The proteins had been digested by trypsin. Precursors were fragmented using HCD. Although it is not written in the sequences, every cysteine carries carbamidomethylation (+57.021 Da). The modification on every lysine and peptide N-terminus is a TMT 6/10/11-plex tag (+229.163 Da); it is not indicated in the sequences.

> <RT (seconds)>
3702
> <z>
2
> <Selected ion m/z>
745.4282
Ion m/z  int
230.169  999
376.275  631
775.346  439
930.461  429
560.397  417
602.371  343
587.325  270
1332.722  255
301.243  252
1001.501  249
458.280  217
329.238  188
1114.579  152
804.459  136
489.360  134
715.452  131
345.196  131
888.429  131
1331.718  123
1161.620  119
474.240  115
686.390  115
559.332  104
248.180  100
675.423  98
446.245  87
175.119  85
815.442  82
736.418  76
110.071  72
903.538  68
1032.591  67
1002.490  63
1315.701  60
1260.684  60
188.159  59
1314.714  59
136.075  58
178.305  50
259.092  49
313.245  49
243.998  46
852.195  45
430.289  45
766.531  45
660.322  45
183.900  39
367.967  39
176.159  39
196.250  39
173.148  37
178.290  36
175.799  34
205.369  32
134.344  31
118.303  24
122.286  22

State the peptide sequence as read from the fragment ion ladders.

Precursor neutral mass is 1488.842 Da (m/z 745.4282, charge state 2+).

For the y series, read from the C-terminus and start from water plus a proton (19.018):
y1 376.275: +357.257 = K(+229.16)
y2 489.360: +113.085 = L/I
y3 560.397: +71.037 = A
y4 675.423: +115.026 = D
y5 804.459: +129.036 = E
y6 903.538: +99.079 = V
y7 1032.591: +129.053 = E
y8 1161.620: +129.029 = E
Beyond the last y ion, up to the whole peptide (MH+): 328.23 = V with the terminal +229.16

Beginning at a proton (1.007), read the b ions from the N-terminus:
b1 329.238: +328.231 = V with the terminal +229.16
b2 458.280: +129.042 = E
b3 587.325: +129.045 = E
b4 686.390: +99.065 = V
b5 815.442: +129.052 = E
b6 930.461: +115.019 = D
b7 1001.501: +71.040 = A
b8 1114.579: +113.078 = L/I
MH+ less water exceeds the last b ion by 357.26, corresponding to K(+229.16)

The peptide in the match is VEEVEDAIK, at 1488.844 Da by calculation. These steps cannot tell L from I.

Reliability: 99%
Ions assigned: 376.28 [y(1)]; 489.36 [y(2)]; 560.40 [y(3)]; 675.42 [y(4)]; 804.46 [y(5)]; 903.54 [y(6)]; 1032.59 [y(7)]; 1161.62 [y(8)]; 329.24 [b(1)]; 458.28 [b(2)]; 587.33 [b(3)]; 686.39 [b(4)]; 815.44 [b(5)]; 930.46 [b(6)]; 1001.50 [b(7)]; 1114.58 [b(8)]; 301.24 [a(1)]; 430.29 [a(2)]; 559.33 [a(3)]; 736.42 [p-H2O^2+]; 259.09 [internal EE]; 230.17 [cleaved tag]